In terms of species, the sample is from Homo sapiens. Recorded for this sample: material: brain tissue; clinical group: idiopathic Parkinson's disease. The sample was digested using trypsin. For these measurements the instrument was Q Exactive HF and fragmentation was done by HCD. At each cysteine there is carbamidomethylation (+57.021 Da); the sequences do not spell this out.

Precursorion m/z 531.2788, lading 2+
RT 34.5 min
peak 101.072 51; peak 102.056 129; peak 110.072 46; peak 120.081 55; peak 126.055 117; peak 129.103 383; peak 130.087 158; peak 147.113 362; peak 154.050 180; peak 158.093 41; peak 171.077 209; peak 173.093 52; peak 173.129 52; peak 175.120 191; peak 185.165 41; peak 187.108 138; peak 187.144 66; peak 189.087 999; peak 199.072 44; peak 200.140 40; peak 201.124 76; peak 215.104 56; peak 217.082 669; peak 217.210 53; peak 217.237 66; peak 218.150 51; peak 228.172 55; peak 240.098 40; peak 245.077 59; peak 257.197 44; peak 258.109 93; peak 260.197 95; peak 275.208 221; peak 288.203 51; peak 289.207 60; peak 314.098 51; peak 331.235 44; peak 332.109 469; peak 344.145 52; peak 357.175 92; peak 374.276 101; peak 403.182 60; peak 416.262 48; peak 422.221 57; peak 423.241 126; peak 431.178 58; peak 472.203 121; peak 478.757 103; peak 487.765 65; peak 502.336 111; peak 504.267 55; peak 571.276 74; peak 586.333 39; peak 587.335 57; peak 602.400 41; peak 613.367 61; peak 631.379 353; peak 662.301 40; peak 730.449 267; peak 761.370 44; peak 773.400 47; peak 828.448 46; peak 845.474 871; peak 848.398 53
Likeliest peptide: SEDVEQVKK (almost certain, 99%)
Mods: none
Molecular formula: C44H76N12O18
Error: +2.8 ppm
Bond coverage: 8 of 8
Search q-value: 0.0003
Source protein: Syntaxin-1B (STX1B, P61266)
Residues: 47-55
Species: Homo sapiens
Specificity: one end was not made by the enzyme
Order taken from the database: none
Explained peaks: 189.087 a2; 845.474 y7; 217.082 b2; 332.109 b3; 129.103 y1-18; 147.113 y1; 631.379 y5; 730.449 y6; 275.208 y2; 130.087 y1-17; 187.108 DV-28 internal; 102.056 immonium E; 423.241 y7^2; 472.203 DVEQ internal; 502.336 y4; 478.757 y8-18^2; 374.276 y3; 258.109 EQ internal; 357.175 VEQ internal; 487.765 y8^2; 613.367 y5-18; 403.182 a4; 245.077 ED internal; 431.178 b4; 215.104 DV internal; 228.172 VK internal; 344.145 EDV internal; 101.072 immonium Q; 314.098 b3-18; 828.448 y7-17; 257.197 y2-18; 199.072 b2-18; 240.098 EQ-18 internal